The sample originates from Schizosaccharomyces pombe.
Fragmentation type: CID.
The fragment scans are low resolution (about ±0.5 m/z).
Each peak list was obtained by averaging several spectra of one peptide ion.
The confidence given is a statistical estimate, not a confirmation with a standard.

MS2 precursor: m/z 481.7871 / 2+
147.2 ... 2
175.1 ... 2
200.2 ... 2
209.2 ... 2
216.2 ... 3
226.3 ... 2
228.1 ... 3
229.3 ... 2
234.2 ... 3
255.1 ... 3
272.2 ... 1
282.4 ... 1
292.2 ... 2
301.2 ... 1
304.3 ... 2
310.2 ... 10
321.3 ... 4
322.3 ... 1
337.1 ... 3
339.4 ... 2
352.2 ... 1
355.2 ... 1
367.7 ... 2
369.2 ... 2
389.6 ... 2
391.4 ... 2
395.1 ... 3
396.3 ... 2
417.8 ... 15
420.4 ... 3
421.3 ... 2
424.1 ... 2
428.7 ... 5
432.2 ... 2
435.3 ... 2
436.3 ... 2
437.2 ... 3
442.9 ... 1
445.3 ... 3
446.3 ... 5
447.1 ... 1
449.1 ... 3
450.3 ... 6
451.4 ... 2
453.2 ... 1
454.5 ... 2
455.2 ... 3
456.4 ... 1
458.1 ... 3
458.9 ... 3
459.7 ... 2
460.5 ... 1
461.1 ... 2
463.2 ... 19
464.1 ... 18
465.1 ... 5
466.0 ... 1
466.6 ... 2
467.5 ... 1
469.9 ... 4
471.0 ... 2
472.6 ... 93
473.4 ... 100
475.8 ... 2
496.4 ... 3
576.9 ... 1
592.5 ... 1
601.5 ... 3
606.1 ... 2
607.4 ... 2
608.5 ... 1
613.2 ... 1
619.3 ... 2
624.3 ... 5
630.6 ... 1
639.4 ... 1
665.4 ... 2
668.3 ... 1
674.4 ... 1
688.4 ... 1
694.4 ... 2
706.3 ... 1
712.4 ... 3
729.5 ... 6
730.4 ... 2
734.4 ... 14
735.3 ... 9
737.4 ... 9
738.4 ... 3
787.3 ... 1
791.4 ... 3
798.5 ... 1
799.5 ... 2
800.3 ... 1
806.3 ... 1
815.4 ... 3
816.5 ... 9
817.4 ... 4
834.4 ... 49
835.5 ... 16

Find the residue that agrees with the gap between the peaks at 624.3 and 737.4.
The residue mass of leucine or isoleucine (L/I) is 113.1, which matches the gap of 113.1.

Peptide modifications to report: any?
No, none to report.

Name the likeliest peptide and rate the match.
KPLQYVSK - 99%

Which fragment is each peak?
234.2 y2, 496.4 y4, 624.3 y5, 737.4 y6, 834.4 y7, 417.8 y7^2+, 226.3 b2, 729.5 b6, 816.5 b7, 216.2 y2-18, 321.3 b3-18, 450.3 b4-17, 712.4 b6-17, 799.5 b7-17, 472.6 precursor-18^2+, 451.4 b4-17 isotope, 730.4 b6 isotope, 738.4 y6 isotope, 835.5 y7 isotope

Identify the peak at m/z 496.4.
You are looking at y4 at m/z 496.4, which corresponds to the last 4 residues (YVSK), charge 1+.

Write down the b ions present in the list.
b2, b6 and b7.